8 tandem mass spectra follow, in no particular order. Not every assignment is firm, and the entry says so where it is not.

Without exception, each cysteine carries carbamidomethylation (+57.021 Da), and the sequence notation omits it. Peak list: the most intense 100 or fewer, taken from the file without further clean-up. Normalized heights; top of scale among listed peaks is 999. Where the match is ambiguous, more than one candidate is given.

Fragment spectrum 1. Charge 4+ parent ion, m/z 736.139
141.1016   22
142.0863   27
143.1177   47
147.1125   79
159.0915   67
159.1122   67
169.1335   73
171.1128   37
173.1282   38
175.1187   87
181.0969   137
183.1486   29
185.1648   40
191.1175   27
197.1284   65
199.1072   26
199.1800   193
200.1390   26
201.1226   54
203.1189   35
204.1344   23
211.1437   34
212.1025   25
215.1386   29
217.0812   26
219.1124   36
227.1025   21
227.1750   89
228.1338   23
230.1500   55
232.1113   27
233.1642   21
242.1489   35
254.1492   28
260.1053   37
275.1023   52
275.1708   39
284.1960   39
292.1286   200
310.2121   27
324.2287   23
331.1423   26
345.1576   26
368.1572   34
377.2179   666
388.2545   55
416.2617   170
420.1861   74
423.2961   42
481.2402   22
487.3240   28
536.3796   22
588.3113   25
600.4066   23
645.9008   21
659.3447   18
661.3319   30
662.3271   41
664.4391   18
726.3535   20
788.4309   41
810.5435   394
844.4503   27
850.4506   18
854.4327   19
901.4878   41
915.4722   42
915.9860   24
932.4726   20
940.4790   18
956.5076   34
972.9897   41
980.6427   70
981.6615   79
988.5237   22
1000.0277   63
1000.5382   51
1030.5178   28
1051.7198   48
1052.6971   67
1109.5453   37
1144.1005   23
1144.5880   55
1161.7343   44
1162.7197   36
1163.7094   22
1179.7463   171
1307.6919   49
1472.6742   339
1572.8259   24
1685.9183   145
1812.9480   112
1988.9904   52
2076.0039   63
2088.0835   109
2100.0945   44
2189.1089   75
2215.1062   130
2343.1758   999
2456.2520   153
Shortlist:
1. IACVLPVLMDGIQSHPQK(+14.02)PFYTVGEK - 35%
Identified fragments: y1 at 147.1125; b3 at 345.1576; y16²⁺ at 915.4722; b25³⁺ at 932.4726; y8 at 940.4790; y17²⁺ at 972.9897; y20²⁺ at 1144.5880; y11 at 1307.6919; y16-NH3 at 1812.9480; y18 at 2076.0039; y19 at 2189.1089

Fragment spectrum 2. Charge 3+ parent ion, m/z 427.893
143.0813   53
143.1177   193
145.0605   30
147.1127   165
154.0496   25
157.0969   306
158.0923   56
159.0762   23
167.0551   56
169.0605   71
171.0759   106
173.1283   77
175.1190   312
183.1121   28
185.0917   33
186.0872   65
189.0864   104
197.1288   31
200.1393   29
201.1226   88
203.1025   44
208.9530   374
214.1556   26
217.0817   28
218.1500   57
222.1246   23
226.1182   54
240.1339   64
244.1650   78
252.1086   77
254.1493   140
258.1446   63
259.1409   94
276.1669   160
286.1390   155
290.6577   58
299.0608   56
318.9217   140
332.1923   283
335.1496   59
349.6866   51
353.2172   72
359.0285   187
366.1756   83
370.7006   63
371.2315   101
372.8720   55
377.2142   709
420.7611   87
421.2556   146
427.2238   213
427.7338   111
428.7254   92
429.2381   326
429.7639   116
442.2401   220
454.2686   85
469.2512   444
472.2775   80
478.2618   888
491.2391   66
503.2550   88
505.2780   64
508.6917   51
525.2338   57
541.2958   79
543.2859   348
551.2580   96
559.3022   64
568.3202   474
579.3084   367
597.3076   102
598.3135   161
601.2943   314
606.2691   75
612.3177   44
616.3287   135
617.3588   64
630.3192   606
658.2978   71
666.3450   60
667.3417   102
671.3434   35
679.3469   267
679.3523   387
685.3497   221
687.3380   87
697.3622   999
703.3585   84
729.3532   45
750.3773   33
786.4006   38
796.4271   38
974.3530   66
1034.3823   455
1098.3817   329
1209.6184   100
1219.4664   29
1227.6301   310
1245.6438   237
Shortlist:
1. EK(+14.02)VTSGSTTTTR - 70%
2. E(+14.02)KVTSGSTTTTR - 15%
The peaks do not settle the modification site.
Organism: Homo sapiens
Identified fragments (top candidate): y1-NH3 at 158.0923; y1 at 175.1190; a2 at 244.1650; b2-H2O at 254.1493; y2-NH3 at 259.1409; y2 at 276.1669; b3-H2O at 353.2172; b3 at 371.2315; y3 at 377.2142; b4-H2O at 454.2686; b4 at 472.2775; y4 at 478.2618; b5-H2O at 541.2958; b5 at 559.3022; y5 at 579.3084; b6-H2O at 598.3135; b6 at 616.3287; y6 at 666.3450; b7-H2O at 685.3497; b7 at 703.3585; b8-H2O at 786.4006

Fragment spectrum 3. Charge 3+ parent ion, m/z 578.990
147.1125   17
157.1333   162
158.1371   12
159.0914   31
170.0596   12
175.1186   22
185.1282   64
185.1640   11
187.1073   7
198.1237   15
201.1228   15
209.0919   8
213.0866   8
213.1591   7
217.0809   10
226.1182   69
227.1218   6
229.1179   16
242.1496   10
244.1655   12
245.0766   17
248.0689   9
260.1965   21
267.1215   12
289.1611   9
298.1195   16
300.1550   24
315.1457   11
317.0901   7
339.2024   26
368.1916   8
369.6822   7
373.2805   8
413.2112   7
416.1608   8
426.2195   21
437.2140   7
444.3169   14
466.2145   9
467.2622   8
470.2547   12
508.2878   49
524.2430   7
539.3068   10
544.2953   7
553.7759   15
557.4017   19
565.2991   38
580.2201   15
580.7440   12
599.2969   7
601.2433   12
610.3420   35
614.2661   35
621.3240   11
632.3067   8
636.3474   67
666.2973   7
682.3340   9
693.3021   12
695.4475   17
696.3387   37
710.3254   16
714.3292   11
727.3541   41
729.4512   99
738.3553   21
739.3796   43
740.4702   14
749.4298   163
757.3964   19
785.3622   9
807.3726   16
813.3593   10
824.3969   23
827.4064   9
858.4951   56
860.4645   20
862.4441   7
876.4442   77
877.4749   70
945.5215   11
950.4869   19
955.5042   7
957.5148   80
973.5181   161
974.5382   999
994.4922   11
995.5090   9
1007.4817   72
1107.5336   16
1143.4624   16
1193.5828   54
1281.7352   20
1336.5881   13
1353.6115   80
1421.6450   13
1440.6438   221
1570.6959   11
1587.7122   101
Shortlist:
1. (+26.02)-QAEVTFVGHPGNLVIK - 40%
Identified fragments: y1 at 147.1125; a2 at 198.1237; b2-NH3 at 209.0919; b2 at 226.1182; b2 isotope at 227.1218; y2 at 260.1965; b12²⁺ at 632.3067; y7 at 740.4702; y12 at 1281.7352

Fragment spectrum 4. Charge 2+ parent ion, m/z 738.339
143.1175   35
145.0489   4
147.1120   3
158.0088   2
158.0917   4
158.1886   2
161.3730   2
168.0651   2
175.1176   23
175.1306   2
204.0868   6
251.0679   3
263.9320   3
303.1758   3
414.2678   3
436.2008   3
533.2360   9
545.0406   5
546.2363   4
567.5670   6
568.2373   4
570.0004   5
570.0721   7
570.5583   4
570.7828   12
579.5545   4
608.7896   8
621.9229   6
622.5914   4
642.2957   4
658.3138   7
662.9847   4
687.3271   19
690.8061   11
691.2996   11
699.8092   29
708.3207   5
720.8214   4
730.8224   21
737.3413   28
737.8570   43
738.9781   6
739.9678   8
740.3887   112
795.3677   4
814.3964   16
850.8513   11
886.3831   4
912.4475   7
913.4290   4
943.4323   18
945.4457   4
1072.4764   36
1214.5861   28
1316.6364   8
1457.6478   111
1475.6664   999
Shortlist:
1. CTK(+14.02)EEHLCTQR - 40%
Identified fragments: y1-NH3 at 158.0917; y1 at 175.1176; y2 at 303.1758; b4 at 533.2360; y4-H2O at 546.2363; y10²⁺ at 658.3138; y6 at 814.3964; y7 at 943.4323; y8 at 1072.4764; y9 at 1214.5861; precursor at 1475.6664

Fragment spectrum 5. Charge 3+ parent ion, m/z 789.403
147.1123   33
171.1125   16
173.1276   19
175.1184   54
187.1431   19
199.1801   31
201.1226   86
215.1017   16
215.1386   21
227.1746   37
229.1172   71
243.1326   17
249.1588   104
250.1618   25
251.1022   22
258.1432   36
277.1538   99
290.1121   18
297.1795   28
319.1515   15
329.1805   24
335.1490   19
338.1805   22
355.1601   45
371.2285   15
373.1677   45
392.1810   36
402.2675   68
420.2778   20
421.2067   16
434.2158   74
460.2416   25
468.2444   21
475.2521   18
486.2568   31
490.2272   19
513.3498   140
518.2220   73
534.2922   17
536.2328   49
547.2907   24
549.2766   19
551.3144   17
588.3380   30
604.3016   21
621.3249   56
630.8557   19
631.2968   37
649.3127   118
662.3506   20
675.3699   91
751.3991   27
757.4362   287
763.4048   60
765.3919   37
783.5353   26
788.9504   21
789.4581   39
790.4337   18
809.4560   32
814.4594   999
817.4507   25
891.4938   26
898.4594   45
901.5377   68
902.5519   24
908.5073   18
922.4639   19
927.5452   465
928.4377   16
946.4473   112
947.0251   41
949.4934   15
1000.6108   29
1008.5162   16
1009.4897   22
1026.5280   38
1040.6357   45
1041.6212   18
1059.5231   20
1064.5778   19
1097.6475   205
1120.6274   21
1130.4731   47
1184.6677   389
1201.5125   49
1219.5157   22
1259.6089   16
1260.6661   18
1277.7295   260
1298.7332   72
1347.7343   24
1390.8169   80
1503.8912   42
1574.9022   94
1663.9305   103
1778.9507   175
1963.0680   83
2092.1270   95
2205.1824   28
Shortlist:
1. NN(+0.98)NEKDM(+15.99)ALTAFVLISLQEAK - 25%
2. N(+0.98)NNEKDM(+15.99)ALTAFVLISLQEAK - 25%
3. NNN(+0.98)EKDM(+15.99)ALTAFVLISLQEAK - 10%
The peaks do not settle the modification site.
Identified fragments (top candidate): y1 at 147.1123; y2-NH3 at 201.1226; y3-H2O at 329.1805; y6²⁺ at 338.1805; y4 at 475.2521; y5 at 588.3380; y6 at 675.3699; y15-NH3²⁺ at 817.4507; y8 at 901.5377; y9 at 1000.6108; b10-H2O at 1130.4731; b11-H2O at 1201.5125; b11 at 1219.5157; y14 at 1503.8912

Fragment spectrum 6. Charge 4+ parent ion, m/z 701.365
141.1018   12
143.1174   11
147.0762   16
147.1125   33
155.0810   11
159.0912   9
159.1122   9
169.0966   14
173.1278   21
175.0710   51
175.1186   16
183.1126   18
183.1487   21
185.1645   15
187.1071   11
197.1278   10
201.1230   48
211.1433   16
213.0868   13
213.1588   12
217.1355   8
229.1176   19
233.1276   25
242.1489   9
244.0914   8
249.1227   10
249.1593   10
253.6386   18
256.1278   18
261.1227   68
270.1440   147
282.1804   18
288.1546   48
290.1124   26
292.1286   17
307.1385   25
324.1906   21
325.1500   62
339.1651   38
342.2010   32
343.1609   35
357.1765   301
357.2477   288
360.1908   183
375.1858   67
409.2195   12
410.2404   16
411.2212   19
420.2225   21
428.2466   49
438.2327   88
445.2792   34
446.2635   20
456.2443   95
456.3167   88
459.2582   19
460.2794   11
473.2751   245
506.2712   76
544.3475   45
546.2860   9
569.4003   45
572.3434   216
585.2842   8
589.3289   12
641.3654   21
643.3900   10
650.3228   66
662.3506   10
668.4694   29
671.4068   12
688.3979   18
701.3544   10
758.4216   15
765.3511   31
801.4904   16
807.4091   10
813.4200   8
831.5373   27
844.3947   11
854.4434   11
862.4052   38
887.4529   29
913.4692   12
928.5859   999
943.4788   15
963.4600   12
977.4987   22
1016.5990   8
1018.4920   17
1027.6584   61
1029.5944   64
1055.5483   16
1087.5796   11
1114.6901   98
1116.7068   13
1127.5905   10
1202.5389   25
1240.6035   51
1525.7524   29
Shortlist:
1. SGFEPASLKEEVGEEAIVELVENGK(+14.02)K - 30%
2. SGFEPASLKEEVGEEAIVELVE(+14.02)NGKK - 5%
The peaks do not settle the modification site.
Identified fragments (top candidate): y1 at 147.1125; b3 at 292.1286; y5 at 589.3289; y6 at 688.3979; y7 at 801.4904; y17²⁺ at 943.4788; y9 at 1029.5944

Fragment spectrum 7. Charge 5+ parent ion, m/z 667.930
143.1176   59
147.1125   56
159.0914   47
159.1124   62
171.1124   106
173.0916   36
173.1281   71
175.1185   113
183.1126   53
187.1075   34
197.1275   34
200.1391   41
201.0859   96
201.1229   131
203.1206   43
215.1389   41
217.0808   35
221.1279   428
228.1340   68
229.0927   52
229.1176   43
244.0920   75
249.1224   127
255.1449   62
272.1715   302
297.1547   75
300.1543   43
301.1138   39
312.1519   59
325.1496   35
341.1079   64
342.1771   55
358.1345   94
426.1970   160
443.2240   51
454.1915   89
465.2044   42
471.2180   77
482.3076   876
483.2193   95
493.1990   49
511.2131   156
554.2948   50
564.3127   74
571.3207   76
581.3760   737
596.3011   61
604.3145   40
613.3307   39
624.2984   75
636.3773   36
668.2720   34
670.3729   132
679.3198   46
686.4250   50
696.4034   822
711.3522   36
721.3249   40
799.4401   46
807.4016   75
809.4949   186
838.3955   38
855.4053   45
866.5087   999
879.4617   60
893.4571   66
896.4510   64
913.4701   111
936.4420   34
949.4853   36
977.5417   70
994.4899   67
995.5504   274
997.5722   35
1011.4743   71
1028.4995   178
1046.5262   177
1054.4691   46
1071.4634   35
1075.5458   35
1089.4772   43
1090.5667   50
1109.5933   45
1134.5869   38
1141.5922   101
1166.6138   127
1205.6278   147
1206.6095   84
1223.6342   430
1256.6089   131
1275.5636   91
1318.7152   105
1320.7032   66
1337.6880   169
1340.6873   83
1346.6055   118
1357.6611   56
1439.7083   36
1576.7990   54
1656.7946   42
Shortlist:
1. GAIDAK(+14.02)VHSPSGALEECYVTEIDQDKYAVR - 30%
2. GAID(+14.02)AKVHSPSGALEECYVTEIDQDKYAVR - 5%
The peaks do not settle the modification site.
Identified fragments (top candidate): y1 at 175.1185; y9²⁺ at 554.2948; y5 at 636.3773; y7 at 879.4617; y15-NH3²⁺ at 936.4420; y8 at 994.4899; y9-NH3 at 1090.5667; b12 at 1134.5869; b13 at 1205.6278; y22-H2O²⁺ at 1256.6089; b14 at 1318.7152; y11 at 1337.6880; b16 at 1576.7990

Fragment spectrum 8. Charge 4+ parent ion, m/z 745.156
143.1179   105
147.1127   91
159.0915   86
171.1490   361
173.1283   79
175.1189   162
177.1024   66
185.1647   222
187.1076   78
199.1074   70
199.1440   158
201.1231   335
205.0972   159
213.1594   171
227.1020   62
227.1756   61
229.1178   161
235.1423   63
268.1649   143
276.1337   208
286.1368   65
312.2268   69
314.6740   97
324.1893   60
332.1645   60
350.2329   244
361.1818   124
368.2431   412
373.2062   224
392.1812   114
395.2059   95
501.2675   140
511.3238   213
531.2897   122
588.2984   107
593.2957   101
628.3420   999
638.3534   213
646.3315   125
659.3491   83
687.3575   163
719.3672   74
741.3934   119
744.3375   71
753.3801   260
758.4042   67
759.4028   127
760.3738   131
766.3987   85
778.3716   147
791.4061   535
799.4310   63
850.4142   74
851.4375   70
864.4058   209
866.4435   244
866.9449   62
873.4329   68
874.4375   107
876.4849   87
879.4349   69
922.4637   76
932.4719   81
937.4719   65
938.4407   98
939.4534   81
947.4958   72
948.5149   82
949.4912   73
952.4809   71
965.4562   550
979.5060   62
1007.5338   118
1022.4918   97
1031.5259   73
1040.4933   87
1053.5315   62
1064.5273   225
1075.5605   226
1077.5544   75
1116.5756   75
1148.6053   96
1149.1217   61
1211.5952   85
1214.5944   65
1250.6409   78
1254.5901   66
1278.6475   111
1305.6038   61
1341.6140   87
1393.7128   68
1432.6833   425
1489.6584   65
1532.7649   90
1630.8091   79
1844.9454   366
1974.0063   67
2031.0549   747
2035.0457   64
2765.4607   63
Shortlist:
1. VLGESPVPHTVLNLK(+14.02)EPLYVGGAPDFSK - 20%
2. VLGESPVPHTVLNLKE(+14.02)PLYVGGAPDFSK - 15%
The peaks do not settle the modification site.
Identified fragments (top candidate): y1 at 147.1127; a2 at 185.1647; b2 at 213.1594; y7²⁺ at 361.1818; y5 at 593.2957; y6-H2O at 646.3315; y8-H2O at 760.3738; y8 at 778.3716; y16-NH3²⁺ at 866.4435; y16-NH3²⁺ isotope at 866.9449; y10-H2O at 1022.4918; y10 at 1040.4933; y21²⁺ at 1148.6053; b22-NH3²⁺ at 1149.1217; y12 at 1250.6409; y17-NH3 at 1844.9454; y26 at 2765.4607

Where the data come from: Material from Homo sapiens was analysed. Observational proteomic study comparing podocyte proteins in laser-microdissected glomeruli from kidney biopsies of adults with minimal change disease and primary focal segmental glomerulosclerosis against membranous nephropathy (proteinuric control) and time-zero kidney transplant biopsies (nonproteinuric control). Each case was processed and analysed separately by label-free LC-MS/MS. FFPE kidney sections on PEN slides, deparaffinized; glomeruli laser-microdissected; proteins extracted by heating at 98°C in Tris/zwittergent, reduced with TCEP, alkylated with iodoacetamide, digested with trypsin/LysC; label-free LC-MS/MS on Q Exactive. Conditions of this sample: material: kidney glomeruli (laser-microdissected, FFPE biopsy); clinical group: membranous nephropathy. The peptides result from digestion with trypsin. Measurements were performed with Q Exactive as the instrument.